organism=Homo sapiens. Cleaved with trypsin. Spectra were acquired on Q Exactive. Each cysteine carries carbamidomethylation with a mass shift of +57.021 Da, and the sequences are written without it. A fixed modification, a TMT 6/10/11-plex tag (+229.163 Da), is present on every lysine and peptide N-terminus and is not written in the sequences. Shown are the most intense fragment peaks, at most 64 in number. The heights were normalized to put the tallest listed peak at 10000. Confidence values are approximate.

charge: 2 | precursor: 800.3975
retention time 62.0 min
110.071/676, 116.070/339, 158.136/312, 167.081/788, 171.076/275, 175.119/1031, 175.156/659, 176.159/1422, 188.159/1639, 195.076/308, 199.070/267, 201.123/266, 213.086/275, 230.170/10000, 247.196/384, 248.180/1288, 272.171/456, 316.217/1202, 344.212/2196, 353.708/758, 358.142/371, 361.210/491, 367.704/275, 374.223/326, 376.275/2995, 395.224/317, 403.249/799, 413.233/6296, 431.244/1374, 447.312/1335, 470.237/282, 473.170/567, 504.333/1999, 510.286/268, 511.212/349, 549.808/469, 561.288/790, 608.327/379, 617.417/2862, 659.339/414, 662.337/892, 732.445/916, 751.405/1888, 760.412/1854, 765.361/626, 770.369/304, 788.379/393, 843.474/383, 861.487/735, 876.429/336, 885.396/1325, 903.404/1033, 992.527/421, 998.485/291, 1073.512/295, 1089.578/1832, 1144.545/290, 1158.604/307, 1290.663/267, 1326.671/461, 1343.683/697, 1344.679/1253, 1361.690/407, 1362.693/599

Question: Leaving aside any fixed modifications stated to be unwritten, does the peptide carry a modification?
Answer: Yes. The peptide carries the following: phosphorylation on S2.

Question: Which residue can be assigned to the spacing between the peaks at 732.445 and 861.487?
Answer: The difference is 129.042, which corresponds to glutamate (E), residue mass 129.043.

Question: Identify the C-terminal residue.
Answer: The residue is lysine (K).

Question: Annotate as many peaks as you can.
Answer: y_1 +K (376.275), y_2 +A (447.312), y_3 +G (504.333), y_4 +L (617.417), y_5 +D (732.445), y_6 +E (861.487), y_6^2 (431.244), y_7 +M (992.527), y_8 +P (1089.578), b_1 +N (344.212), b_2 +S[+79.9663] (511.212), y_6-H2O (843.474), y_9-H3PO4 (1158.604), b_2-H3PO4 (413.233), b_3-H3PO4 (510.286), b_5-H3PO4 (770.369), b_6-H3PO4 (885.396), b_7-H3PO4 (998.485), a_1 (316.217), precursor-H3PO4^2 (751.405), internal-PME (358.142), internal-PMED (473.170), whole tag (230.170)

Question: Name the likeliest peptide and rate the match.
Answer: NS[+79.9663]PMEDLGAK
Assignment confidence: near certain
Competing matches: none close

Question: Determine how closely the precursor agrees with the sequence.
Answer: Theoretical m/z = 800.3963, thus error = +1.5 ppm.

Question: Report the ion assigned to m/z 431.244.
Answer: The ion y_6^2 gives the peak at m/z 431.244; it corresponds to the last 6 residues (EDLGAK), charge 2+.

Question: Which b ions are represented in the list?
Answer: b1 and b2.

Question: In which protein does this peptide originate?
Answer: TBC1 domain family member 9B (TBC1D9B, Q66K14), residues 462 to 471.